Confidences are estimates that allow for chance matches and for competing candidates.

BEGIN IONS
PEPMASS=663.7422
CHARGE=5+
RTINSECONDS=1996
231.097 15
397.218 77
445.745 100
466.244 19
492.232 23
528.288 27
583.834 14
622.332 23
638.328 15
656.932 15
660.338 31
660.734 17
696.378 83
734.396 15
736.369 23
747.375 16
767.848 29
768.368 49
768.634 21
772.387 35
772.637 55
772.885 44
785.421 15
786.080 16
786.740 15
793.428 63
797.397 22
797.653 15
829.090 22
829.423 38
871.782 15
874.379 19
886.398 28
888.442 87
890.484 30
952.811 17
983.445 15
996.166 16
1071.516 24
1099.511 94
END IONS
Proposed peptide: KVTEENKELANELRRPPLC(+57.02)YHNGVQYR picked at isotope +1
Probability correct: 80%
Observed mass: 3313.675 Da (M+1 peak)
Assignments: {"466.244": "y3 +QYR", "622.332": "y5 +GV", "736.369": "y6 +N", "786.080": "y19^3", "829.090": "y20^3 +E", "871.782": "y21^3 +K", "952.811": "y23^3 +EN", "829.423": "y20^3+i"}
Another precursor seems to contribute: VNPFRPGDSEPPPAPGAQR, 3+, precursor 663.67. Ions: y5 528.288, y7 696.378, y8 793.428, y9 890.484, b10 1099.511

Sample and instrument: The material is from Homo sapiens. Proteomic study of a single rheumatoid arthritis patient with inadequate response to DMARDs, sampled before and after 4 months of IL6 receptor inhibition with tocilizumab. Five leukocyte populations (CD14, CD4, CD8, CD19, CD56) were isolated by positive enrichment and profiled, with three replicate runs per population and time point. Sample details: clinical group: rheumatoid arthritis; material: CD14+ monocytes; method: LC-MS/MS Q Exactive. Digestion enzyme: trypsin. Fragmentation method: HCD.